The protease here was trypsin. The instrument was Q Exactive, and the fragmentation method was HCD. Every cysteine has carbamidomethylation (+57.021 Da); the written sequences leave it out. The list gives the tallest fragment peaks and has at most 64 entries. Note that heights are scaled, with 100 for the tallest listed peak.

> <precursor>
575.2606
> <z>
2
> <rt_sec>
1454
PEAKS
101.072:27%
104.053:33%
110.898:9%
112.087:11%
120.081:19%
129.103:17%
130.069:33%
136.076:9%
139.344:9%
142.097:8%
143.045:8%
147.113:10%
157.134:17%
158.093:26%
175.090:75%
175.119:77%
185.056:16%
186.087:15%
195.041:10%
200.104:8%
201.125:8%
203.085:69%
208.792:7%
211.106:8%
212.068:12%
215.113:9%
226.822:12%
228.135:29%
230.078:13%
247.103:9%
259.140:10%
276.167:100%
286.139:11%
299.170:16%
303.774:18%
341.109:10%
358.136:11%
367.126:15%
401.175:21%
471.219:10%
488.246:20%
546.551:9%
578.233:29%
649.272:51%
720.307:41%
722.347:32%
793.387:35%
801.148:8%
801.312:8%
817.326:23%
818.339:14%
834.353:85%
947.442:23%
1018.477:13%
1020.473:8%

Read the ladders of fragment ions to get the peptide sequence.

The 2+ precursor at m/z 575.2606 corresponds to a neutral mass of 1148.507 Da.

Starting from water plus a proton (19.018), the y series reads from the C-terminus:
y1 175.119: +156.101 = R
y? 578.233: +403.114 = a stretch of undetermined residues
y? 649.272: +71.039 = A
y? 720.307: +71.035 = A
y? 834.353: +114.046 = N
y? 947.442: +113.089 = L/I
y? 1018.477: +71.035 = A
Final y -> MH+: 131.04 = M

So far the sequence reads MALNAA<gap 403.114>R, with masses in place of the unread parts. L = Leu or Ile.

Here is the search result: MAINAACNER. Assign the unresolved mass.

403.114 = C(+57.02)NE (calculated 403.116)
Total: 1148.507 Da calculated, 1148.507 Da from the precursor.

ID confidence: firm, 99%
Interpreted peaks: {"175.119": "y1", "578.233": "y4", "649.272": "y5", "720.307": "y6", "834.353": "y7", "947.442": "y8", "1018.477": "y9", "203.085": "b2", "158.093": "y1-NH3", "401.175": "y3-NH3", "817.326": "y7-NH3", "175.090": "a2", "186.087": "internal NA", "228.135": "internal IN", "299.170": "internal AIN", "104.053": "immonium M", "112.087": "immonium R-NH3"}
Apparently also in the isolation window: DNQAFSPDTR/2 at m/z 575.76, with b2 230.078, y2 276.167, b3 358.136, y4 488.246, y6 722.347, y7 793.387